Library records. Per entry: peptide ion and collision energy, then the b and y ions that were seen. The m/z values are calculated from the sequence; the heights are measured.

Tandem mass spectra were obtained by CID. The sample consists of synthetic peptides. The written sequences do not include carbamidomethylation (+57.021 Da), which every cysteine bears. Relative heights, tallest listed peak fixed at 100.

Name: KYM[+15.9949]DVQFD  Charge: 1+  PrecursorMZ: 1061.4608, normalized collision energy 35
409.172	4	y_3
439.201	17	b_3
508.240	20	y_4
554.228	37	b_4
623.267	3	y_5
653.296	81	b_5
770.303	9	y_6
781.355	55	b_6
928.423	100	b_7
933.366	14	y_7

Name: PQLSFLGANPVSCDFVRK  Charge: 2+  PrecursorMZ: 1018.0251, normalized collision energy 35
303.214	2	y_2
339.203	9	b_3
402.282	2	y_3
426.235	4	b_4
549.351	22	y_4
554.284	2	y_9++
573.303	8	b_5
646.824	2	y_11++
664.378	6	y_5
675.335	2	y_12++
686.387	15	b_6
731.877	1	y_13++
743.409	4	b_7
805.411	4	y_14++
814.446	9	b_8
824.408	12	y_6
848.927	6	y_15++
905.469	33	y_16++
911.440	48	y_7
928.489	27	b_9
944.972	22	b_17++
969.499	8	y_17++
1010.509	7	y_8
1025.542	1	b_10
1107.562	100	y_9
1124.610	8	b_11
1211.642	3	b_12
1221.604	55	y_10
1292.642	22	y_11
1349.663	93	y_12
1371.673	3	b_13
1462.747	35	y_13
1486.699	19	b_14
1609.816	13	y_14
1633.768	1	b_15
1696.848	16	y_15
1732.836	3	b_16
1809.932	7	y_16

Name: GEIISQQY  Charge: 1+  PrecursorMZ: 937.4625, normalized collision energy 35
300.155	6	b_3
310.140	9	y_2
413.239	12	b_4
438.198	8	y_3
500.271	8	b_5
525.230	28	y_4
628.330	42	b_6
638.314	20	y_5
751.398	14	y_6
756.389	100	b_7

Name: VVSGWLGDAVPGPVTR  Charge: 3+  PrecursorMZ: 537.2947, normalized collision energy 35
175.119	2	y_1
199.144	3	b_2
236.648	4	y_4++
313.685	90	y_6++
343.198	2	b_4
363.219	3	y_7++
456.251	2	y_9++
472.288	12	y_4
484.762	4	y_10++
529.309	9	y_5
626.362	100	y_6
634.343	4	y_12++
642.361	3	b_6
662.854	3	y_13++
699.382	3	b_7
706.370	39	y_14++
725.430	1	y_7
755.904	2	y_15++
814.409	2	b_8
885.446	38	b_9
984.515	33	b_10

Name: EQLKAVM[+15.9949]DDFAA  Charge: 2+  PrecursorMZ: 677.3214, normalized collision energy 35
258.108	2	b_2
308.160	1	y_3
371.193	6	b_3
423.187	1	y_4
492.229	2	y_9++
499.287	15	b_4
523.745	5	b_9++
538.214	6	y_5
548.771	4	y_10++
570.325	34	b_5
597.279	38	b_10++
612.800	3	y_11++
632.798	100	b_11++
669.393	48	b_6
685.250	11	y_6
784.318	21	y_7
816.428	11	b_7
855.355	11	y_8
931.455	3	b_8
1046.482	8	b_9
1096.534	2	y_10
1193.551	19	b_10

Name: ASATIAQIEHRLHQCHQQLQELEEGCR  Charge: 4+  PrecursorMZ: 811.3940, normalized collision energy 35
325.632	2	y_5++
331.161	4	b_4
392.171	10	y_3
393.547	3	b_11+++
444.245	3	b_5
446.695	1	y_7++
509.572	2	y_12+++
510.724	3	y_8++
515.282	1	b_6
519.615	1	b_14+++
521.214	16	y_4
562.916	3	y_13+++
567.266	5	y_9++
572.958	2	b_15+++
589.817	8	b_11++
605.602	1	y_14+++
618.644	4	b_16+++
631.296	6	y_10++
643.341	3	b_7
646.359	9	b_12++
650.256	31	y_5
651.288	14	y_15+++
661.331	19	b_17+++
688.983	8	y_16+++
695.325	17	y_11++
704.017	70	b_18+++
714.889	7	b_13++
741.016	14	y_17+++
741.711	52	b_19+++
756.425	6	b_8
763.340	38	y_6
763.854	17	y_12++
778.918	17	b_14++
784.398	84	b_20+++
786.703	9	y_18+++
827.412	40	b_21+++
829.717	7	y_19+++
843.870	9	y_13++
858.934	8	b_15++
865.107	17	b_22+++
867.412	11	y_20+++
885.468	9	b_9
892.383	40	y_7
907.899	23	y_14++
910.098	19	y_21+++
927.463	41	b_16++
933.777	100	y_22+++
951.135	25	b_24+++
970.142	5	b_25+++
971.472	45	y_23+++
976.429	11	y_15++
991.492	19	b_17++
1005.154	47	y_24+++
1020.441	24	y_8
1022.527	7	b_10
1023.486	27	b_26+++
1028.833	35	y_25+++
1032.971	8	y_16++
1055.522	12	b_18++
1057.844	11	y_26+++
1111.021	11	y_17++
1112.064	25	b_19++
1133.526	9	y_9
1176.093	6	b_20++
1179.551	4	y_18++
1240.614	5	b_21++
1261.584	4	y_10
1297.156	3	b_22++
1361.677	2	b_23++
1389.643	2	y_11
1428.771	1	b_13
1556.829	1	b_14

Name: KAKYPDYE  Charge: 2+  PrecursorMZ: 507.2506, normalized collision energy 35
148.060	7	y_1
200.139	7	b_2
311.124	100	y_2
328.234	13	b_3
352.192	6	b_6++
407.685	2	y_6++
433.724	70	b_7++
443.203	17	y_7++
491.298	29	b_4
523.203	44	y_4
588.350	3	b_5
686.267	47	y_5
703.377	94	b_6
814.362	21	y_6
866.441	24	b_7
885.399	83	y_7

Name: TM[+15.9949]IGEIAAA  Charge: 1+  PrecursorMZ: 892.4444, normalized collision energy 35
362.174	3	b_3
419.196	1	b_4
531.277	2	y_6
548.238	13	b_5
644.361	14	y_7
661.323	37	b_6
732.360	55	b_7
803.397	100	b_8

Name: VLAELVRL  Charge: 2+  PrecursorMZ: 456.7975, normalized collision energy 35
213.160	36	b_2
284.197	9	b_3
288.203	12	y_2
350.721	5	y_6++
387.271	19	y_3
391.250	36	b_7++
407.263	2	y_7++
413.239	9	b_4
500.355	15	y_4
526.324	11	b_5
625.392	7	b_6
629.398	17	y_5
700.435	100	y_6
781.493	7	b_7
813.519	3	y_7

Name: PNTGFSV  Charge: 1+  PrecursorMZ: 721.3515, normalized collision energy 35
212.103	9	b_2
313.151	40	b_3
352.187	10	y_3
370.172	14	b_4
409.208	1	y_4
510.256	48	y_5
517.241	100	b_5
604.273	53	b_6
624.299	12	y_6

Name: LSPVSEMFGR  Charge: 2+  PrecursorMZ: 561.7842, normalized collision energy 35
201.123	1	b_2
379.209	1	y_3
397.245	2	b_4
461.726	100	y_8++
505.242	2	y_9++
510.249	1	y_4
639.292	1	y_5
726.324	5	y_6
922.445	9	y_8